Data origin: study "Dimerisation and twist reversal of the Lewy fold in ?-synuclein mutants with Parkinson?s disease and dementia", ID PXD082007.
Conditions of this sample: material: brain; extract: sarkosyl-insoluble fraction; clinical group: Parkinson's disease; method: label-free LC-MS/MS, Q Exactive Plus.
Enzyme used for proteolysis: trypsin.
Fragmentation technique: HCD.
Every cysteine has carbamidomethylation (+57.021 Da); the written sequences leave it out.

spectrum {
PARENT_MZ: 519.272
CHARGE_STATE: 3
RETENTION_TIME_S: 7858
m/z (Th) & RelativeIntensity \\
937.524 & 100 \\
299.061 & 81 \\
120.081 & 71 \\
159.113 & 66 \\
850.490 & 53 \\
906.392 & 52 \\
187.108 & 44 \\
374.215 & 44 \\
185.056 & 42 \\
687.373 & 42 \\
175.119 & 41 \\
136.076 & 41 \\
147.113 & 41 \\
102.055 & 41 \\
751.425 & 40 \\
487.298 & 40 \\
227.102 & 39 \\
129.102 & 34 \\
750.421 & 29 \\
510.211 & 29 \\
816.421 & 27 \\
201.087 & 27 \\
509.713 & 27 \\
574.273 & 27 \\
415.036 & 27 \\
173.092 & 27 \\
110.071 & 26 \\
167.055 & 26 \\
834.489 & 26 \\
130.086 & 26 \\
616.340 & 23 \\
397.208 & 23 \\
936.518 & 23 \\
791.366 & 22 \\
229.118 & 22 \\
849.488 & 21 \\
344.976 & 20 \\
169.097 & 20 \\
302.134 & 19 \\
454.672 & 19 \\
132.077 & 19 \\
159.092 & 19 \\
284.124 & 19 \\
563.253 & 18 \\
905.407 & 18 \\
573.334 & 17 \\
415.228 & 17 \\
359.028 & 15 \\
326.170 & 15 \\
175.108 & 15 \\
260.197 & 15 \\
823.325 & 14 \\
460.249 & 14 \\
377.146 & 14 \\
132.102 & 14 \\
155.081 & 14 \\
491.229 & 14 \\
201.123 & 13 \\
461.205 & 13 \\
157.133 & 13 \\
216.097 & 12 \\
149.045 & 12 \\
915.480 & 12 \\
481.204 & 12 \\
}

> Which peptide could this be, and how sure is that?
  AETLPEVEAELAQR | 99%

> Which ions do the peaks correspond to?
102.055: imm E, 173.092: a2, 175.119: y1, 201.087: b2, 284.124: b3-H2O, 302.134: b3, 374.215: y3, 397.208: b4-H2O, 487.298: y4, 616.340: y5, 687.373: y6, 816.421: y7, 915.480: y8

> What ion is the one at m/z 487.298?
The peak at m/z 487.298 comes from y4, that is, the last 4 residues (LAQR), charge 1+.

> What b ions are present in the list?
b2 and b3.

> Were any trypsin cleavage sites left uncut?
Missed cleavages: none.